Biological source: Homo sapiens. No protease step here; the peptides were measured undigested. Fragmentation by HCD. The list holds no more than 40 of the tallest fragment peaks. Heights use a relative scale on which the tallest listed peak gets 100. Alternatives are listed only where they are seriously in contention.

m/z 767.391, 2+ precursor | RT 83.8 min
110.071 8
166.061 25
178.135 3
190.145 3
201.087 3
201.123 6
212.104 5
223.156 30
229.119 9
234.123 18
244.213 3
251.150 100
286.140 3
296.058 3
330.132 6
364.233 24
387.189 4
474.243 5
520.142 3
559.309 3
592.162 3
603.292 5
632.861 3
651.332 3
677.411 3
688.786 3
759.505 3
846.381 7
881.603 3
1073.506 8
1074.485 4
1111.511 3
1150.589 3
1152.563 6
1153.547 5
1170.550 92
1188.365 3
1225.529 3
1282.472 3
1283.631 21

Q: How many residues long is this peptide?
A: Its length is 13 residues.

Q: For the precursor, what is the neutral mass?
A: Using (m/z − 1.00728) × 2, the mass is 1532.767 Da.

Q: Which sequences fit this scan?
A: LHLPNLNEEQRNG (high)

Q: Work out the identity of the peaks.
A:
474.243	y4
603.292	y5
846.381	y7
1073.506	y9
1170.550	y10
1283.631	y11
251.150	b2
364.233	b3
223.156	a2
212.104	internal PN
110.071	imm(H)

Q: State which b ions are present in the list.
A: b2 and b3.

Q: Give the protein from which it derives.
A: Immunoglobulin G-binding protein A (spa, P38507, Staphylococcus aureus), residues 228 to 240.